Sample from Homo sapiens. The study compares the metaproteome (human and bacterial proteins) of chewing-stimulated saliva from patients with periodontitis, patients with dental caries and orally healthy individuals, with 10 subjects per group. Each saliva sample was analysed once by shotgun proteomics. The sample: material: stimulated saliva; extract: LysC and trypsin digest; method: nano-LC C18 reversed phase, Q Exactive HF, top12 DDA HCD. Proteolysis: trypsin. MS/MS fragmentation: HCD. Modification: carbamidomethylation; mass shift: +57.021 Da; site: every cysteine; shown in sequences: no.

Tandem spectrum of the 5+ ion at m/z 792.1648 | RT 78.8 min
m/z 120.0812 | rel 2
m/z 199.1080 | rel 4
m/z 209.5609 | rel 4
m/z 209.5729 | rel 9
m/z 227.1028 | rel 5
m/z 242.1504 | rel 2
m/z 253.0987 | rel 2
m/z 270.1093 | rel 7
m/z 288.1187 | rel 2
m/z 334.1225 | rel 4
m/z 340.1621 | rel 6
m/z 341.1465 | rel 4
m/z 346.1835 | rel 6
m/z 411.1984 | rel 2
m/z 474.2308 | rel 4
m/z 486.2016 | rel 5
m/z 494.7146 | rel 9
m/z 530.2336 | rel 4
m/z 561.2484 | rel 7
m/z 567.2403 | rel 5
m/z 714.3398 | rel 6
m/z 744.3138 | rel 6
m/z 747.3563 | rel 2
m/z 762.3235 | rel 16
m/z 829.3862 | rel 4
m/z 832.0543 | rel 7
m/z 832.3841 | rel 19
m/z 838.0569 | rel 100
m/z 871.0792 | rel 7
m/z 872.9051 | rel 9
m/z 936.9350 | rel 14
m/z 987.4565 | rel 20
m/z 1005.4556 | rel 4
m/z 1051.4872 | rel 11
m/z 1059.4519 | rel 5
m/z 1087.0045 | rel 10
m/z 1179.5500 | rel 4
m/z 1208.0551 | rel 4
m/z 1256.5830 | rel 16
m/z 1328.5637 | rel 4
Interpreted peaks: 199.11 [int. PE-CO], 227.10 [int. PE], 270.11 [int. GET-H2O], 288.12 [int. GET], 334.12 [b2], 340.16 [int. PGGQ], 341.15 [int. NPE], 411.20 [int. PGGQA], 561.25 [b4], 714.34 [y12 2+], 744.31 [b6-H2O], 762.32 [b6], 829.39 [y14 2+], 838.06 [y24 3+], 871.08 [y25 3+], 872.91 [y15 2+], 936.94 [y17 2+], 987.46 [y18 2+], 1051.49 [y19 2+], 1059.45 [b9], 1087.00 [y20 2+], 1179.55 [y22 2+], 1208.06 [y23 2+], 1256.58 [y24 2+], 1328.56 [b12-H2O]
Possible peptides: {"WM[Oxidation]QVSNPEAGETVPGGQAQTGASTESGRQEWSSTHPR": "very likely, 90%"}
Modifications: oxidation on M2 | Monoisotopic mass: 3955.7780 Da | Protein: Cornulin (CRNN, Q9UBG3) | Protein positions: 387-423 | Organism: Homo sapiens | Neutral mass: 3955.788 Da | Stretches of unproven order: W1-M2, Q3-V4, S5-N6, P7-A9, G10-T12, G16-Q17, G21-A22, T24-E25, S26-R37